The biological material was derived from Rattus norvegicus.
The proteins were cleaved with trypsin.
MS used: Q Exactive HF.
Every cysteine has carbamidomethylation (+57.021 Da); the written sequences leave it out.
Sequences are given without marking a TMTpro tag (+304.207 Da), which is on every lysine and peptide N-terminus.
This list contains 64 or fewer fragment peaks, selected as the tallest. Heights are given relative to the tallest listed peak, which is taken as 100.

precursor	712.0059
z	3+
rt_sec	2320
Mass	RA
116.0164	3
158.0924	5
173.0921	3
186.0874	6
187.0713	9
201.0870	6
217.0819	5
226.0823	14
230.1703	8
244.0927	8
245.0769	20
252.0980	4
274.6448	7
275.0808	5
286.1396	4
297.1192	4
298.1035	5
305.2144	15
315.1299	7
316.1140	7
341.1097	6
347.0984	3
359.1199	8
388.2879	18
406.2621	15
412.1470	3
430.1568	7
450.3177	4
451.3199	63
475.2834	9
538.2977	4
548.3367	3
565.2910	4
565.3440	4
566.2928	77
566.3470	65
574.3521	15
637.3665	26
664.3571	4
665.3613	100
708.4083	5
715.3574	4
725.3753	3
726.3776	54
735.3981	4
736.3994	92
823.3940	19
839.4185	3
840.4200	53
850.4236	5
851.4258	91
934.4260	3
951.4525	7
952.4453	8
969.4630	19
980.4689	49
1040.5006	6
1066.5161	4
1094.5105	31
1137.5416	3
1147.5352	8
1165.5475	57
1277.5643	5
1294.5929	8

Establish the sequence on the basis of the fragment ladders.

In neutral form, the 3+ precursor at m/z 712.0059 has a mass of 2132.996 Da.

In the y series, reading runs from the C-terminus and begins at water plus a proton (19.018):
y1 451.3199: +432.3021 = K(+304.21)
y2 566.3470: +115.0271 = D
y3 726.3776: +160.0306 = C(+57.02)
y4 840.4200: +114.0424 = N
y5 969.4630: +129.0430 = E
y6 1040.5006: +71.0376 = A
From the last y ion up to MH+: 1093.50 = a gap that this step does not resolve

Reading the b ions from the N-terminus, with a proton (1.007) as the start:
b1 406.2621: +405.2548 = T with the terminal +304.21
b2 566.2928: +160.0307 = C(+57.02)
b3 665.3613: +99.0685 = V
b4 736.3994: +71.0381 = A
b5 851.4258: +115.0264 = D
b6 980.4689: +129.0431 = E
b7 1094.5105: +114.0416 = N
b8 1165.5475: +71.0370 = A
b9 1294.5929: +129.0454 = E

Peptide matched to the spectrum: TCVADENAENCDK, computed mass 2132.996 Da.

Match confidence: 0.99
Peak labels: internal NA-CO 158.0924, internal AE-CO 173.0921, internal NA 186.0874, internal AD 187.0713, internal AE 201.0870, internal DE-CO 217.0819, internal EN-H2O 226.0823, internal EN 244.0927, internal DE 245.0769, internal NC 275.0808, internal VAD 286.1396, internal ENA-H2O 297.1192, internal ADE-H2O 298.1035, intact tag 305.2144, internal ENA 315.1299, internal ADE 316.1140, internal DEN-H2O 341.1097, internal DEN 359.1199, b1 406.2621, internal ADEN 430.1568, y1 451.3199, a2 538.2977, y2-H2O 548.3367, b2 566.2928, y2 566.3470, a3 637.3665, b3 665.3613, a4 708.4083, y3 726.3776, b4 736.3994, y4-NH3 823.3940, y4 840.4200, b5 851.4258, y5-H2O 951.4525, y5-NH3 952.4453, y5 969.4630, b6 980.4689, y6 1040.5006, a7 1066.5161, b7 1094.5105, b8-H2O 1147.5352, b8 1165.5475, b9-NH3 1277.5643, b9 1294.5929